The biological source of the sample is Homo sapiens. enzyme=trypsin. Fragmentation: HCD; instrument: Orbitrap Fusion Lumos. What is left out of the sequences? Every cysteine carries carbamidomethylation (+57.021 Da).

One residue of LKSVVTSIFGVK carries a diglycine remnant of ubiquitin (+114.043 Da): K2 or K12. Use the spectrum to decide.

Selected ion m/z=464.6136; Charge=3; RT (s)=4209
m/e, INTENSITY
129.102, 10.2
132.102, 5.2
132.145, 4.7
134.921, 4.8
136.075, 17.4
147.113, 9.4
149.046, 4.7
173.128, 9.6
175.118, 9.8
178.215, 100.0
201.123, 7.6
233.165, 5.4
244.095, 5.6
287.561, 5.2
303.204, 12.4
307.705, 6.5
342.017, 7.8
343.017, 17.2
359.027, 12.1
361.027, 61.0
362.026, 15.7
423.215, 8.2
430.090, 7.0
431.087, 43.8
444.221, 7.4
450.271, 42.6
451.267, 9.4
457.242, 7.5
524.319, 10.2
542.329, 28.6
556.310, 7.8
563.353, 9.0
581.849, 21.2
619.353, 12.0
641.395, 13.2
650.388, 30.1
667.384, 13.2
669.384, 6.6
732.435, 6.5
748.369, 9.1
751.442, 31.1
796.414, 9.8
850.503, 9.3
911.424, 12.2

The location is K2: LK(+114.04)SVVTSIFGVK. With the modification on K2 there is a fit to y4 at 450.271, y6 at 650.388 and y7 at 751.442; with it on K12 there is not.

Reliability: almost certain, 99%
Peak assignments:
129.10	y1-H2O
147.11	y1
303.20	y3
450.27	y4
524.32	b4-H2O
542.33	b4
563.35	y5
641.40	b5
650.39	y6
751.44	y7
850.50	y8